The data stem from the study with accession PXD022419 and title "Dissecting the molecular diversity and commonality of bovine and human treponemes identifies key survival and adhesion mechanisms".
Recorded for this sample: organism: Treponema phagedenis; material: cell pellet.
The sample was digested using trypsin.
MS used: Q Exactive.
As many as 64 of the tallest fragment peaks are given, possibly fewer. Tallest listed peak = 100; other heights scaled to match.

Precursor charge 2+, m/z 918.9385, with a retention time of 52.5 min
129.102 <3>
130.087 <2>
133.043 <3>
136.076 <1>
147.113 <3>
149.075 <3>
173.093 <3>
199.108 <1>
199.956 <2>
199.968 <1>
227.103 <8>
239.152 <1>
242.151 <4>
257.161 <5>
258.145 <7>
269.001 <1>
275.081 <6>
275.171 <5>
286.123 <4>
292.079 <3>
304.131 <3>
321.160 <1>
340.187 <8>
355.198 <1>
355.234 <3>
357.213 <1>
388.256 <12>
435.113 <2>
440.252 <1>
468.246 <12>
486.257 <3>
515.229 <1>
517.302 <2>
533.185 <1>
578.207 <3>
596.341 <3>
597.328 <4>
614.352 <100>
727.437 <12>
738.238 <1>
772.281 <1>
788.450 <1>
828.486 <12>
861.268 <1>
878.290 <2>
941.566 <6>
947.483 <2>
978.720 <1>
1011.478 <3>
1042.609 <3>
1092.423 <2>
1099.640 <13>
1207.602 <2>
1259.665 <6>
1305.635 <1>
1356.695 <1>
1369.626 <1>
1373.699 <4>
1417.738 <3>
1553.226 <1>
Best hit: ATMC[Carbamidomethyl]NC[Carbamidomethyl]GTLTIPELQK
Match probability: 99%
Elemental formula: C75H129N21O26S3
Precursor error: +2.4 ppm
Share of listed intensity explained: 86%
Bonds covered: 14 of 15
Marked peaks:
* 129.102 = y(1)-H2O
* 130.087 = y(1)-NH3
* 133.043 = imm. C(cam)
* 147.113 = y(1)
* 173.093 = b(2)
* 199.108 = internal-PE-CO
* 227.103 = internal-PE
* 242.151 = internal-LQ
* 257.161 = y(2)-H2O
* 258.145 = y(2)-NH3
* 275.081 = internal-C[Carbamidomethyl]N
* 275.171 = y(2)
* 286.123 = b(3)-H2O
* 292.079 = internal-MC[Carbamidomethyl]
* 304.131 = b(3)
* 340.187 = internal-IPE
* 388.256 = y(3)
* 435.113 = internal-C[Carbamidomethyl]NC[Carbamidomethyl]
* 468.246 = internal-PELQ
* 517.302 = y(4)
* 578.207 = b(5)
* 596.341 = y(5)-H2O
* 597.328 = y(5)-NH3
* 614.352 = y(5)
* 727.437 = y(6)
* 738.238 = b(6)
* 828.486 = y(7)
* 878.290 = b(8)-H2O
* 941.566 = y(8)
* 1042.609 = y(9)
* 1092.423 = b(10)-H2O
* 1099.640 = y(10)
* 1259.665 = y(11)
* 1356.695 = y(12)-NH3
* 1373.699 = y(12)